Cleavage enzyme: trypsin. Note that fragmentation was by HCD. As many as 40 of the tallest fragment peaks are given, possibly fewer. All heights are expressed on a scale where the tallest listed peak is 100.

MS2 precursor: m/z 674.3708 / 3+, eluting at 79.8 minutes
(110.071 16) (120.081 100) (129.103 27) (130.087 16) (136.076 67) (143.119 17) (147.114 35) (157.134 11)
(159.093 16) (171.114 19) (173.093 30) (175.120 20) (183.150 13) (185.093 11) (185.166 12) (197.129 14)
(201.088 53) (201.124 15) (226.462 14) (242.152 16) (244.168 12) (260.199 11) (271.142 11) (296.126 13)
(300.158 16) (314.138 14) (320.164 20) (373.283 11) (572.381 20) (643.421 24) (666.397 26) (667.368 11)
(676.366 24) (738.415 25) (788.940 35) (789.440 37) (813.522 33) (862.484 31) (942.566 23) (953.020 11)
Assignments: y1 147.114, y2 260.199, y3 373.283, y5 572.381, y6 643.421, y8 813.522, y9 942.566, b3 320.164, y1-17 130.087, y18-17(2+) 953.020, a2 129.103, GLA internal 242.152, AAQ internal 271.142, PSE-18 internal 296.126, EGL internal 300.158, PSE internal 314.138, Y immonium 136.076
Plausible peptides: {"VGYIAYPSEVEGLAAQLLK": "probable, 90%"}
Formula: C94H149N21O28 | Calculated monoisotopic mass: 2020.0881 Da | Share of listed intensity explained: 40% | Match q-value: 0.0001 | Precursor neutral mass: 2020.091 Da | Stretches of unproven order: V1-Y3, I4-V10, G12-L13, A15-Q16